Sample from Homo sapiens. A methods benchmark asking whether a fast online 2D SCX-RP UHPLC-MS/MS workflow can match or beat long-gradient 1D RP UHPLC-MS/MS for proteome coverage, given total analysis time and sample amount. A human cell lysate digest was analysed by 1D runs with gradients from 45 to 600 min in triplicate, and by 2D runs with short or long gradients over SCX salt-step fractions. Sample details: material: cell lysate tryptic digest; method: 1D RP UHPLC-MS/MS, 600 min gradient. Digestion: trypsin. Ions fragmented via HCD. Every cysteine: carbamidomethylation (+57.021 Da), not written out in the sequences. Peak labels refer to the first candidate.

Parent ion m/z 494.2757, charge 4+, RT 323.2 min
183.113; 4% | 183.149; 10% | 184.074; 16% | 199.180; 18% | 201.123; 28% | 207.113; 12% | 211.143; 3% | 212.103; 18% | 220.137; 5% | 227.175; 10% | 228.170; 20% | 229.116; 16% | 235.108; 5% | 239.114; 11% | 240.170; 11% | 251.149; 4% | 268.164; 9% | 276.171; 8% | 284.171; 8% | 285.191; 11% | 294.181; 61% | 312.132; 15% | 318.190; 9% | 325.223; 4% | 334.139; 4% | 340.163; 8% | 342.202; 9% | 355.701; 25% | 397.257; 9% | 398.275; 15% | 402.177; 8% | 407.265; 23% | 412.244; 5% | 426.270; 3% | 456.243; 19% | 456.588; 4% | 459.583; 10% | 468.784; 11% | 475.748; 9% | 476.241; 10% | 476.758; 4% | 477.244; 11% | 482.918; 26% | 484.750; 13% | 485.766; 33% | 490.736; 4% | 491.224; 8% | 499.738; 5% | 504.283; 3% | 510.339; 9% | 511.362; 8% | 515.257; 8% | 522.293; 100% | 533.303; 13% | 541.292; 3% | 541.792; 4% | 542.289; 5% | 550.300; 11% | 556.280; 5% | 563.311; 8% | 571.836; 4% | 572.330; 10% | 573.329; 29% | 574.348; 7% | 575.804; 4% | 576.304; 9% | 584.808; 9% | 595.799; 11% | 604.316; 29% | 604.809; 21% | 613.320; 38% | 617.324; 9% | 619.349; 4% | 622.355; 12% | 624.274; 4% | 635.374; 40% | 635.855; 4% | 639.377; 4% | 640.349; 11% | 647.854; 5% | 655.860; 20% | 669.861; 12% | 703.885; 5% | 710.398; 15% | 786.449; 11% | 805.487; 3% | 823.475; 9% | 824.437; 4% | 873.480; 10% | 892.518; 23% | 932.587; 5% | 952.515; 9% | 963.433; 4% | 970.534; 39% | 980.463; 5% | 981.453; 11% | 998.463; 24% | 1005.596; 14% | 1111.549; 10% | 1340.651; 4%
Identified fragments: 294.18 [y2 +FK]; 407.27 [y3 +I]; 522.29 [y4 +D]; 635.37 [y5 +L]; 318.19 [y5 2+]; 805.49 [y7 +GL]; 892.52 [y8 +S]; 1005.60 [y9 +L]; 571.84 [y10 2+ +H]; 622.36 [y11 2+ +T]; 703.89 [y12 2+ +Y]; 550.30 [y14 3+ +NQ]; 228.17 [b2 +KV]; 325.22 [b3 +P]; 220.14 [b4 2+ +N]; 484.75 [b8 2+]; 541.29 [b9 2+ +L]; 584.81 [b10 2+ +S]; 613.32 [b11 2+ +G]; 669.86 [b12 2+ +L]; 276.17 [y2-H2O]; 504.28 [y4-H2O]; 211.14 [b2-NH3]; 475.75 [b8-H2O 2+]; 476.24 [b8-NH3 2+]; 575.80 [b10-H2O 2+]; 604.32 [b11-H2O 2+]; 604.81 [b11-NH3 2+]; 183.11 [int(LS-H2O)]; 199.18 [int(LL-CO)]; 201.12 [int(LS)]; 212.10 [int(PN)]; 227.18 [int(LL)]; 239.11 [int(TH)]; 251.15 [int(HL)]; 340.16 [int(PNQ)]; 342.20 [int(LLD)]; 402.18 [int(YTH)]; 515.26 [int(YTHL)]; 541.79 [b9 2+ 13C]; 542.29 [b9 2+ 13C2]; 576.30 [b10-H2O 2+ 13C]
Likeliest peptide: KVPNQYTHLSGLLDIFK as its M+1 isotope (very likely)
Elemental formula: C92H145N23O25; Matched intensity: 51%; Backbone bonds with an ion: 14 of 16; Protein: Rab3 GTPase-activating protein catalytic subunit (RAB3GAP1, Q15042); Residues the ladder does not order: K1-V2, F16-K17